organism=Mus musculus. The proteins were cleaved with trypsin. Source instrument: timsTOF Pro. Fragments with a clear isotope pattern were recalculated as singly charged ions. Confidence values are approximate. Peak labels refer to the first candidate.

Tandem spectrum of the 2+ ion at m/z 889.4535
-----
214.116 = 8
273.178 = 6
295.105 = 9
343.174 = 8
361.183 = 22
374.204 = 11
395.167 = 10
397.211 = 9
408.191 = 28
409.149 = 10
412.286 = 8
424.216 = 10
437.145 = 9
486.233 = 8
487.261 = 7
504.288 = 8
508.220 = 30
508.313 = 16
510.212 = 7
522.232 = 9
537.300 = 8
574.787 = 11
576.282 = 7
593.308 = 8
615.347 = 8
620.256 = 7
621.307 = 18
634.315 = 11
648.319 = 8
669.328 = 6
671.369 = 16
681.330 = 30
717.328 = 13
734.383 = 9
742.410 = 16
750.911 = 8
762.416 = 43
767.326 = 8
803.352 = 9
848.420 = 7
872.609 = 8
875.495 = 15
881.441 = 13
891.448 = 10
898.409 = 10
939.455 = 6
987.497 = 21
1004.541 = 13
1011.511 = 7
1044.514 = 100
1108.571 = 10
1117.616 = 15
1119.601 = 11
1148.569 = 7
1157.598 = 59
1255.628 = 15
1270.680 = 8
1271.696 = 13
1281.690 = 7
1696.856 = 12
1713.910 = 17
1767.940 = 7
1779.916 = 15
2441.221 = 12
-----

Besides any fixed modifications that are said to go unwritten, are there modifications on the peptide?
Yes, the following: oxidation on M4.

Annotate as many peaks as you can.
1044.514: y10, 1157.598: y11, 508.220: b4, 408.191: int FM(+15.99)I, 361.183: b3, 987.497: y9, 621.307: b5, 742.410: y6, 671.369: y5, 508.313: y4, 734.383: b6, 522.232: int NFM(+15.99)I, 593.308: a5, 343.174: b3-18, 214.116: b2, 1270.680: y12, 848.420: b8

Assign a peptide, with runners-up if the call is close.
VNFM(+15.99)IIGGGMAYTFLK (firm)

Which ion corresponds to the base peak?
That peak, m/z 1044.514, is y10: the last 10 residues (GGGMAYTFLK), charge 1+.

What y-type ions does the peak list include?
y4, y5, y6, y9, y10, y11 and y12.

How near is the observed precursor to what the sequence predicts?
The mass error is -1.0 ppm, as the calculated m/z is 889.4544.